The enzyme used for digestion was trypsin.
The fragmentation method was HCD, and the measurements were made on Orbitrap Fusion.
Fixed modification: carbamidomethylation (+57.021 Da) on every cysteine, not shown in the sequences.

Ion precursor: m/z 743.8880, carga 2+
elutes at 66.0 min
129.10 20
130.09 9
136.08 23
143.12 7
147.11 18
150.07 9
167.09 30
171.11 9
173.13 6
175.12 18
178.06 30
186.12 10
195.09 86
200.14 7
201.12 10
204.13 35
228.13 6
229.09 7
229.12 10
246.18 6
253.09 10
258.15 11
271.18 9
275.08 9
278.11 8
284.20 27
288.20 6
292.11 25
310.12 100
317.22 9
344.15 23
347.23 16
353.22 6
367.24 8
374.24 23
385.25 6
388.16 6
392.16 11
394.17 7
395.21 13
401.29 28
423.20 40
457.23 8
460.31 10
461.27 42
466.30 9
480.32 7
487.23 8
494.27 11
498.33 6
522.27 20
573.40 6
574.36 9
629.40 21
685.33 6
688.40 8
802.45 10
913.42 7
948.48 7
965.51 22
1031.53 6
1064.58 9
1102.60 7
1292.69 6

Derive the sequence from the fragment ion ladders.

With m/z 743.8880 and charge 2+, the precursor has a neutral mass of 1485.761 Da.

y series read C-terminus first; origin at water plus a proton (19.018):
y1 147.11: +128.09 = K
y2 204.13: +57.02 = G
y3 317.22: +113.09 = L/I
y4 374.24: +57.02 = G
y5 461.27: +87.03 = S
y6 574.36: +113.09 = L/I
y7 688.40: +114.04 = N
y8 802.45: +114.05 = N
y9 965.51: +163.06 = Y
y10 1064.58: +99.07 = V
y12 1292.69: +228.11 = a gap, perhaps D + L/I, or E + V, or M + P
Gap between the last y ion and the whole peptide (MH+): 194.08 = a gap, perhaps G + H

Stepping through the b ions from the N-terminus, beginning from a proton (1.007):
b2 195.09: +194.08 = a gap, perhaps G + H
b3 310.12: +115.03 = D
b4 423.20: +113.08 = L/I
b5 522.27: +99.07 = V
b6 685.33: +163.06 = Y
b8 913.42: +228.09 = a gap, perhaps M + P, or N + N

So far the sequence reads (194.08 Da)DLVYNNLSGLGK, with masses in place of the unread parts. Mass does not tell L from I, so L stands for either.

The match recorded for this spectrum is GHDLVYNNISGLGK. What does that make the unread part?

GH weighs 194.080, for the gap of 194.08.
Whole peptide: calculated 1485.758 Da, measured 1485.761.

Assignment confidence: 99%
Annotated peaks:
- y1, 147.11
- y2, 204.13
- y3, 317.22
- y4, 374.24
- y5, 461.27
- y6, 574.36
- y7, 688.40
- y8, 802.45
- y9, 965.51
- y10, 1064.58
- y12, 1292.69
- b2, 195.09
- b3, 310.12
- b4, 423.20
- b5, 522.27
- b6, 685.33
- b8, 913.42
- y1-H2O, 129.10
- y1-NH3, 130.09
- y2-H2O, 186.12
- y9-NH3, 948.48
- b3-H2O, 292.11
- a2, 167.09
- a4, 395.21
- a5, 494.27
- int(GL-CO), 143.12
- int(GL), 171.11
- int(IS-CO), 173.13
- int(NI-CO), 200.14
- int(IS), 201.12
- int(NI), 228.13
- int(NN), 229.09
- int(DL), 229.12
- int(HD), 253.09
- int(ISG), 258.15
- int(YN), 278.11
- int(YNN), 392.16
- Imm-Y, 136.08